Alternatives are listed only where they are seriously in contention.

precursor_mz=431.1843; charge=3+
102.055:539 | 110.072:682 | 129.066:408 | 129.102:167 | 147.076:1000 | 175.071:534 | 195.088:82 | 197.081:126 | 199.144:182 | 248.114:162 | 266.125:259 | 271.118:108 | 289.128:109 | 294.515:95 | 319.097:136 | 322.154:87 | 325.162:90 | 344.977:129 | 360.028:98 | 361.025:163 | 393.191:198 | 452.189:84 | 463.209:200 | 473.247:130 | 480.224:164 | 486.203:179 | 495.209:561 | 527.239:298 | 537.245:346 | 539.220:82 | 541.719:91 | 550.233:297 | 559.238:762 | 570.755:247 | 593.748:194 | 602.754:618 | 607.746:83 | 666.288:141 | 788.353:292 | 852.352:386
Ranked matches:
#1 SSGAHGEEGSARM(+15.99) (very strong)
PTMs: oxidation on M13
Molecular formula: C48H78N18O22S
Calculated monoisotopic mass: 1290.5259 Da
Mass error: +4.0 ppm
Matched intensity: 82%
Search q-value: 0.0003
Source protein: Cytochrome c oxidase subunit 6A1, mitochondrial (Cox6a1, P43024)
Residues: 27-39
Taxon: Mus musculus
Ions assigned: 147.076 = a2; 559.238 = y11²⁺; 110.072 = imm. H; 602.754 = y12²⁺; 495.209 = y9²⁺; 102.055 = imm. E; 175.071 = b2; 129.066 = int(GA); 852.352 = y8; 537.245 = y5; 527.239 = y11-CH4SO²⁺; 550.233 = y11-H2O²⁺; 788.353 = y8-CH4SO; 266.125 = int(GAH); 570.755 = y12-CH4SO²⁺; 463.209 = y9-CH4SO²⁺; 393.191 = y3; 593.748 = y12-H2O²⁺; 486.203 = y9-H2O²⁺; 480.224 = y4; 666.288 = y6; 473.247 = y5-CH4SO; 322.154 = y2; 195.088 = int(HG)

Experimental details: The sample is from Mus musculus. Sample conditions: material: brain; strain: C57BL/KS; genotype: Lepr db/+; health: lean control; time: age 15 weeks. Undigested sample; no protease applied. Ion dissociation was performed by HCD.